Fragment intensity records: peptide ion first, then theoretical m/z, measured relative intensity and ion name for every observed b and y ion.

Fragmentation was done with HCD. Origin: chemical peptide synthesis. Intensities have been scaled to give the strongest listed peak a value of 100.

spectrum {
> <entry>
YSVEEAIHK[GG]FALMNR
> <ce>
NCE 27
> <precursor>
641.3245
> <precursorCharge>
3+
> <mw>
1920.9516
| mass | Height [%] | ion |
| :--- | :--- | :--- |
| 836.435 | 100 | y13^2+ |
| 786.901 | 79 | y12^2+ |
| 879.951 | 77 | y14^2+ |
| 722.380 | 33 | y11^2+ |
| 251.103 | 25 | b2 |
| 657.859 | 17 | y10^2+ |
| 565.798 | 16 | y8^2+ |
| 604.324 | 12 | y5 |
| 622.340 | 12 | y9^2+ |
| 751.392 | 10 | y6 |
| 533.286 | 8 | y4 |
| 993.530 | 8 | y7 |
| 1130.589 | 6 | y8 |
| 420.202 | 5 | y3 |
| 175.119 | 4 | y1 |
| 497.269 | 3 | y7^2+ |
| 479.214 | 2 | b4 |
| 659.825 | 2 | b10^2+ |
| 695.344 | 2 | b11^2+ |
}

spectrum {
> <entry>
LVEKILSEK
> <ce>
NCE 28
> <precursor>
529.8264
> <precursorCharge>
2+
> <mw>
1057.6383
| mass | Height [%] | ion |
| :--- | :--- | :--- |
| 846.493 | 100 | y7 |
| 213.160 | 32 | b2 |
| 473.284 | 31 | y8^2+ |
| 147.113 | 23 | y1 |
| 717.451 | 22 | y6 |
| 589.356 | 18 | y5 |
| 945.562 | 18 | y8 |
| 423.750 | 13 | y7^2+ |
| 476.271 | 13 | y4 |
| 363.187 | 12 | y3 |
| 912.540 | 9 | b8 |
| 696.465 | 6 | b6 |
| 342.202 | 5 | b3 |
| 470.297 | 4 | b4 |
| 583.381 | 4 | b5 |
| 276.155 | 3 | y2 |
}

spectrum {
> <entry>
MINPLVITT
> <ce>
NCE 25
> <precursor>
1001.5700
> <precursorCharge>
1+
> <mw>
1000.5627
| mass | Height [%] | ion |
| :--- | :--- | :--- |
| 668.380 | 100 | b6 |
| 781.464 | 52 | b7 |
| 643.403 | 34 | y6 |
| 569.312 | 31 | b5 |
| 882.512 | 18 | b8 |
| 359.175 | 17 | b3 |
| 456.228 | 12 | b4 |
| 757.445 | 6 | y7 |
| 245.132 | 3 | b2 |
}